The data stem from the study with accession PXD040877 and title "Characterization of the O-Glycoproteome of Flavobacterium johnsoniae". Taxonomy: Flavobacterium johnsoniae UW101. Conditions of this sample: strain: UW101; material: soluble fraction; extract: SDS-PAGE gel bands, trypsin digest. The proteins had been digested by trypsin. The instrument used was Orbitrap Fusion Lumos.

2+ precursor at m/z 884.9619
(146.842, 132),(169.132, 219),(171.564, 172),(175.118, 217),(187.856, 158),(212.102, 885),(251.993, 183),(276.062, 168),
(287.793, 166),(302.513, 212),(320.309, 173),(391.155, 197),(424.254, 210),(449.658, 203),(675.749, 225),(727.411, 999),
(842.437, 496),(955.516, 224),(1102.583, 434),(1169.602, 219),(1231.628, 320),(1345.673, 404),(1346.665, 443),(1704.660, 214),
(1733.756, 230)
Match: VPNLNEFIDYYILR
Posterior probability: 0.99
Other candidates: none
Precursor error: -5.8 ppm; Taxon: Flavobacterium johnsoniae; Neutral mass: 1767.909 Da
Annotated peaks:
(146.842, 132) [unassigned],(169.132, 219) [a2],(171.564, 172) [unassigned],(175.118, 217) [y1],(187.856, 158) [unassigned],(212.102, 885) [internal PN],(251.993, 183) [unassigned],(276.062, 168) [unassigned],
(287.793, 166) [unassigned],(302.513, 212) [unassigned],(320.309, 173) [unassigned],(391.155, 197) [unassigned],(424.254, 210) [b4],(449.658, 203) [unassigned],(675.749, 225) [unassigned],(727.411, 999) [y5],
(842.437, 496) [y6],(955.516, 224) [y7],(1102.583, 434) [y8],(1169.602, 219) [unassigned],(1231.628, 320) [y9],(1345.673, 404) [y10],(1346.665, 443) [y10 iso1],(1704.660, 214) [unassigned],
(1733.756, 230) [unassigned]